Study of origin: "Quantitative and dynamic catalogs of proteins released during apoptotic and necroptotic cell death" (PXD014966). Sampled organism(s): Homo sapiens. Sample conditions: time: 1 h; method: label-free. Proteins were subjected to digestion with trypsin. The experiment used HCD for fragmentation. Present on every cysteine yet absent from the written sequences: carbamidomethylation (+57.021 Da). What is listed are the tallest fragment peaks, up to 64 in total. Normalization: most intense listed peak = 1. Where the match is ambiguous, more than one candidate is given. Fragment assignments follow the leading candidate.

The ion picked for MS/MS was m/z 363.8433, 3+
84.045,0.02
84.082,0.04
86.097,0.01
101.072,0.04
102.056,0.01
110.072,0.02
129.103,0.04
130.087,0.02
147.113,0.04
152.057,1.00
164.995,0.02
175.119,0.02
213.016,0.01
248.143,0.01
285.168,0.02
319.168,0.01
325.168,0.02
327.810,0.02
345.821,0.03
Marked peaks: 147.113: y(1) +K | 285.168: b(2) +RQ | 129.103: y(1)-H2O | 130.087: y(1)-NH3 | 84.045: imm(E-H2O) | 84.082: imm(K-NH3) | 101.072: imm(Q) | 102.056: imm(E)
Assignment: RQPEESESK (confidence 90%)
Mods: none; Formula: C43H72N14O19; Calculated mass: 1088.5098 Da; Precursor mass error: -1.6 ppm; Share of listed intensity explained: 16%; Order not fixed by the main ion series: R1-Q2, P3-S8